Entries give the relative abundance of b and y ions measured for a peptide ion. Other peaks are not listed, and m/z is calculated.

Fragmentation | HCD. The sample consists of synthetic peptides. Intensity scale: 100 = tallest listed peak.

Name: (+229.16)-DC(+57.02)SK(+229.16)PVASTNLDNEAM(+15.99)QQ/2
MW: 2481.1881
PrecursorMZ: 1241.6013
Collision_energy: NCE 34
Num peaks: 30
147.076 11 y1
275.135 30 y2
345.197 43 b1
422.170 36 y3
493.208 8 y4
505.228 10 b2
592.260 11 b3
622.250 1 y5
702.881 13 b9 2+
736.293 3 y6
759.903 56 b10 2+
816.445 28 b11 2+
873.958 100 b12 2+
930.980 40 b13 2+
949.518 75 b4
995.501 75 b14 2+
1031.020 56 b15 2+
1046.570 6 b5
1104.537 13 b16 2+
1145.639 33 b6
1168.567 7 b17 2+
1216.676 24 b7
1303.708 10 b8
1404.756 5 b9
1518.799 12 b10
1533.685 1 y14
1631.883 6 b11
1746.910 9 b12
1860.953 3 b13
1989.995 3 b14

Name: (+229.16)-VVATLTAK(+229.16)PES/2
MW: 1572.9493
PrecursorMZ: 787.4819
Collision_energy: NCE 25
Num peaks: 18
329.239 25 b1
332.145 6 y3
428.307 16 b2
499.344 12 b3
600.392 10 b4
621.913 100 b8 2+
689.403 9 y4
713.476 13 b5
734.961 32 b10 2+
760.440 8 y5
814.524 7 b6
861.488 15 y6
885.561 3 b7
974.572 5 y7
1075.620 7 y8
1146.657 11 y9
1242.819 3 b8
1245.725 15 y10

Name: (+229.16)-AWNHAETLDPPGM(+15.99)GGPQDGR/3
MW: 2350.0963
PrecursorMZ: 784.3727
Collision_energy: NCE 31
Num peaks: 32
175.119 1 y1
232.140 17 y2
301.207 2 b1
347.167 2 y3
369.698 35 b4 2+
405.216 29 b5 2+
469.738 53 b6 2+
487.287 3 b2
494.219 14 y10 2+
520.262 39 b7 2+
542.746 93 y11 2+
572.279 4 y5
576.804 7 b8 2+
601.330 26 b3
629.300 4 y6
634.317 100 b9 2+
682.843 3 b10 2+
686.322 10 y7
738.388 19 b4
809.426 13 b5
833.357 3 y8
890.378 12 y9
938.468 10 b6
987.431 29 y10
1039.516 6 b7
1084.484 86 y11
1152.600 5 b8
1199.511 8 y12
1267.627 55 b9
1312.595 2 y13
1413.643 4 y14
1542.685 2 y15

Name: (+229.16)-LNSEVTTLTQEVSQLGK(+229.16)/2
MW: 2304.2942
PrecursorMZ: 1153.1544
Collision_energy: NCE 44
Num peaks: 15
343.254 38 b1
376.276 33 y1
433.297 63 y2
457.297 35 b2
544.329 28 b3
546.381 29 y3
673.372 100 b4
761.472 28 y5
772.440 50 b5
860.540 13 y6
873.488 36 b6
974.536 26 b7
989.583 6 y7
1087.620 12 b8
1188.667 8 b9